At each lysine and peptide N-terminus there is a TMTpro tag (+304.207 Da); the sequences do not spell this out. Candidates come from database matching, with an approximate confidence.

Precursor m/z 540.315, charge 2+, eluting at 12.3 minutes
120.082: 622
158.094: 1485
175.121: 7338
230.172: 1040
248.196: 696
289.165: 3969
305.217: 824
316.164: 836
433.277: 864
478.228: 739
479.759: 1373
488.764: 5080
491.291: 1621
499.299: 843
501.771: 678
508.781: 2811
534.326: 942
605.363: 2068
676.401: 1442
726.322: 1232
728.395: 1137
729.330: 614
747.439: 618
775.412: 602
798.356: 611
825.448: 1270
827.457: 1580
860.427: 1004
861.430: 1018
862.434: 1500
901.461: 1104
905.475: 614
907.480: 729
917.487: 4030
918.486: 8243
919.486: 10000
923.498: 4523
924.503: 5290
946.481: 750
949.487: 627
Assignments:
175.121	y1
534.326	b3
605.363	b4
676.401	b5
747.439	b6
158.094	y1-NH3
316.164	y3-NH3
305.217	intact tag
Ranked matches:
1) SAAAAAGTR, probability 0.99
Formula: C38[13C]7H79N13[15N]2O15
Backbone bonds with an ion: 5 of 8
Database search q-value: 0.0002
Organism: Mus musculus
Measured neutral mass: 1078.615 Da
Residues the ladder does not order: S1-A3, G7-T8

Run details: organism=Mus musculus. Sample details: run type: fraction series; material: neocortex; fraction: basic pH fraction 42. The protein sample was treated with trypsin for digestion. The instrument was Orbitrap Exploris 480, and the fragmentation method was HCD.